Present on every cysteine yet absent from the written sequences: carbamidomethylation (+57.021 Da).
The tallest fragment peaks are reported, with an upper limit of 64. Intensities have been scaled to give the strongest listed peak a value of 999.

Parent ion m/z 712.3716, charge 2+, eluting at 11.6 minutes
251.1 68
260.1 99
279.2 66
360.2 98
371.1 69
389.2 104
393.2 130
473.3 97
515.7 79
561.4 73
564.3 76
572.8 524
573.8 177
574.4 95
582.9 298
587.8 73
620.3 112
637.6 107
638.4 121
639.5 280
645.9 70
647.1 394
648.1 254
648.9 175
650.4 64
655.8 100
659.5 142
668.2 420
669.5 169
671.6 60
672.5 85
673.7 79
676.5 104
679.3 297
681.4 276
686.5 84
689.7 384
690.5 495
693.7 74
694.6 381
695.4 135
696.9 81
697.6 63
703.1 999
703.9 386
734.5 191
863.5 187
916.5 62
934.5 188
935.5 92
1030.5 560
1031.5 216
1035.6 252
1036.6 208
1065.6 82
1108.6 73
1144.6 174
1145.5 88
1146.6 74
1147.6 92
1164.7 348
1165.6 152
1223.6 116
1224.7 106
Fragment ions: b2 at 260.1, y3 at 360.2, b3-H2O at 371.1, b3 at 389.2, y4 or b4-NH3 at 473.3, b5 at 561.4, y10++ at 582.9, y5 at 620.3, b11++ at 639.5, y11++ at 647.1, b6 at 690.5, precursor-H2O++ at 703.1, y6 at 734.5, y7 at 863.5, y8-H2O at 916.5, y8 at 934.5, y8 M+1 at 935.5, y9 at 1035.6, y9 M+1 at 1036.6, y10-NH3 at 1147.6, y10 at 1164.7, y10 M+1 at 1165.6
Matches:
1. MKETAENFLGRK | 99%
Mods: none
Error: -0.2 ppm
Share of listed intensity explained: 42%
Protein: Heat shock 70 kDa protein, mitochondrial, putative (Tb06.4F7.750, Q585X3)
Protein positions: 148-159
Taxon: Trypanosoma brucei

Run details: The sample under study is from Trypanosoma brucei brucei TREU927. Sample details: strain: TREU927; material: affinity-purified mitoribosomal small subunit assembly intermediate. The proteins underwent trypsin digestion. Mass spectrometer used: LTQ Orbitrap Elite. Fragment m/z values are accurate only to about 0.5.